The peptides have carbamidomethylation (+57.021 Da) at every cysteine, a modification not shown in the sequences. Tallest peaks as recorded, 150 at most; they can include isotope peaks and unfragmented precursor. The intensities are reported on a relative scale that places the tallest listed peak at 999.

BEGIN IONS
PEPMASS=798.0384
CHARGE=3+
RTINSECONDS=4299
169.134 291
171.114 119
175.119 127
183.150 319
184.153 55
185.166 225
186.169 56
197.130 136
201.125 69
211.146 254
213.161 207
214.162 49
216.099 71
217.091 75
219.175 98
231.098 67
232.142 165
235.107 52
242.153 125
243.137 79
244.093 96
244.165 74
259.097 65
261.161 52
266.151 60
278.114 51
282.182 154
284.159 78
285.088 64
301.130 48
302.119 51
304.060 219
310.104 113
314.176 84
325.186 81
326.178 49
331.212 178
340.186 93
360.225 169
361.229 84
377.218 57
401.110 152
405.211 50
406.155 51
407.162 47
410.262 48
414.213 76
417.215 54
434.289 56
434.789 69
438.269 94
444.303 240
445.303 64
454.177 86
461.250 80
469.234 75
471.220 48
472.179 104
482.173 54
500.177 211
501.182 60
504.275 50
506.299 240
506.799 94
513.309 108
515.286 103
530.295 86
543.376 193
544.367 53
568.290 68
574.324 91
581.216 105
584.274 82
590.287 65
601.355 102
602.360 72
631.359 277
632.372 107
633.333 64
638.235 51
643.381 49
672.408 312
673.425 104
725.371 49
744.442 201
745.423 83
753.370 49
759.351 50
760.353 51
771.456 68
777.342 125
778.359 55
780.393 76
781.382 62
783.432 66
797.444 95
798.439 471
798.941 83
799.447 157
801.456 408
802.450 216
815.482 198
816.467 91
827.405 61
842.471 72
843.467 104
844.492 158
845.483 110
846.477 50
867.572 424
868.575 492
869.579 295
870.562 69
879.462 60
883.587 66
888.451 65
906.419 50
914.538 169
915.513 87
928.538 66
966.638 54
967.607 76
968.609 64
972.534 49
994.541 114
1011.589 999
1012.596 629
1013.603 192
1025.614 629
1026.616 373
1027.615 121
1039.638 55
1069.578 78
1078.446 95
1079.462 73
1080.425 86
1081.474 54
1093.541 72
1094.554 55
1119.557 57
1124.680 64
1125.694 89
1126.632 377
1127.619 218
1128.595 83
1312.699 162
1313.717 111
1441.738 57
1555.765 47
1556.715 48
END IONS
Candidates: {"[+27.9949]-DCPVSSYNEWDPLEEVIVGR": "highly likely, 90%"}
Mods: formylation on the N-terminus; Chemical formula: C104H154N26O37S; Calculated monoisotopic mass: 2391.0689 Da; Explained intensity: 28%; Cleavages seen: 15 of 19; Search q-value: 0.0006; Taxon: Homo sapiens; Neutral mass: 2391.093 Da
Peak labels:
mz,ion
175.119,y1
232.142,y2
304.060,b2
331.212,y3
401.110,b3
444.303,y4
445.303,y4 iso1
469.234,internal PLEE
482.173,b4-H2O
500.177,b4
501.182,b4 iso1
506.299,y9++
506.799,y9++ iso1
672.408,y6
783.432,y7-H2O
801.456,y7
914.538,y8
1011.589,y9
1012.596,y9 iso1
1013.603,y9 iso2
1126.632,y10
1312.699,y11
1441.738,y12
1555.765,y13

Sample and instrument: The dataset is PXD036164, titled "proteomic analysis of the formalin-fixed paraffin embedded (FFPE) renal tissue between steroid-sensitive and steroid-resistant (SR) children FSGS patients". Source organism: Homo sapiens. Experimental condition: material: kidney biopsy, formalin-fixed paraffin-embedded; clinical group: focal segmental glomerulosclerosis (children). The peptides result from digestion with trypsin. Which instrument and fragmentation? Q Exactive HF and HCD.